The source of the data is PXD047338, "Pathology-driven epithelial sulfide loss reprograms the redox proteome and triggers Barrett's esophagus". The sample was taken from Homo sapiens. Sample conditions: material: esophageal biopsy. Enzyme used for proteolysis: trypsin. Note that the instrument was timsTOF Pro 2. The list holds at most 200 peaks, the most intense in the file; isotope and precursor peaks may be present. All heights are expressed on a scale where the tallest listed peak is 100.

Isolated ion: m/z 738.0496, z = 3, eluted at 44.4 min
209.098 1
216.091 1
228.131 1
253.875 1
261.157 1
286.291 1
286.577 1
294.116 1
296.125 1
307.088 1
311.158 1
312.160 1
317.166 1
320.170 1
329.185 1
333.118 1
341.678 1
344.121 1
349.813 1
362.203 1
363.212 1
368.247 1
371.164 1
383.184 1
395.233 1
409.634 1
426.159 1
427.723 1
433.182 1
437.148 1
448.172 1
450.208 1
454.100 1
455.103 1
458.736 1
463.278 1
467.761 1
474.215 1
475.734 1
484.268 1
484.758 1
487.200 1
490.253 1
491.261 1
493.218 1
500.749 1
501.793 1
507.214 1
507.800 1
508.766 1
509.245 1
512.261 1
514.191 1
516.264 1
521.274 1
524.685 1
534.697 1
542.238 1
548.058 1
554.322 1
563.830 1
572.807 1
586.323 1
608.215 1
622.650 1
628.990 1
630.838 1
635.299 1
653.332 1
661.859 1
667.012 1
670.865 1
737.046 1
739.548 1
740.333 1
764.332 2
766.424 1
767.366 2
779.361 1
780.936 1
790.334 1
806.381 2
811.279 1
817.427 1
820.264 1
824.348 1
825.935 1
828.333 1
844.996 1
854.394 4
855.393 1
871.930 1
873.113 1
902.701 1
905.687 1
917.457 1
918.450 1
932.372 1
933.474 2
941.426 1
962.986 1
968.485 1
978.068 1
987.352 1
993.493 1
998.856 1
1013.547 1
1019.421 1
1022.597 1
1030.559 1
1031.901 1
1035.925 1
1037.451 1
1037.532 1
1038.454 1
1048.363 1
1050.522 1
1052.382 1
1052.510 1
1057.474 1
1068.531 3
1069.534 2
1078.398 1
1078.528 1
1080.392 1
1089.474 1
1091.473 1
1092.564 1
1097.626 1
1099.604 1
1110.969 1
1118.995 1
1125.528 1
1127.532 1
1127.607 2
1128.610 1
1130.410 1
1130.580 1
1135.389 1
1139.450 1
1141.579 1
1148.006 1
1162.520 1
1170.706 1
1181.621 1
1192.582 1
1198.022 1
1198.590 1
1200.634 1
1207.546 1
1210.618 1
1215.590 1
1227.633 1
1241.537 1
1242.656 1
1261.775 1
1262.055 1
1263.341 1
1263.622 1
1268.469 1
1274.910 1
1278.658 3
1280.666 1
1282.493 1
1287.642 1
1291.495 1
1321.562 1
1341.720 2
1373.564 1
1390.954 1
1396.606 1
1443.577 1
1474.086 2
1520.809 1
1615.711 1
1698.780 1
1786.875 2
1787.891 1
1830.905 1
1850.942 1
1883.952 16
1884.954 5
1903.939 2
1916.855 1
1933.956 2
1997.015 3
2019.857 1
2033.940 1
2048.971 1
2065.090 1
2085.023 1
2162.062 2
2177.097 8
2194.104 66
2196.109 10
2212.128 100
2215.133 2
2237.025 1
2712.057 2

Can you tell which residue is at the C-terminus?
K (lysine).

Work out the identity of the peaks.
y2 +NK: 261.157
y3 +T: 362.203
y4 +Q: 490.253
y5 +Y: 653.332
y6 +N: 767.366
y7 +S: 854.394
y9 +TL: 1068.531
y10 +L: 1181.621
y11 +P: 1278.658
y13 +NK: 1520.809
y15 +HE: 1786.875
y16 +P: 1883.952
y17 +L: 1997.015
b3 +QSL: 329.185
b7: 806.381
b9 2+ +KP: 516.264
b10 2+ +L: 572.807
b16: 1850.942
y8-NH3 2+: 475.734
y9-H2O: 1050.522
y11-H2O 2+: 630.838
y16-H2O 2+: 933.474
b8-NH3: 917.457
b8-H2O 2+: 458.736
b11-H2O: 1227.633
b12-NH3: 1341.720
b12-H2O 2+: 670.865
b17-H2O: 1933.956
b18-NH3: 2048.971
precursor: 2212.128
y7 13C: 855.393
y9 13C: 1069.534
y15 13C: 1787.891
y16 13C: 1884.954

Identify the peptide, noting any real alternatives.
QSLPHENKPLTLSNYQTNK
Conf.: high, 99%
Other contenders: none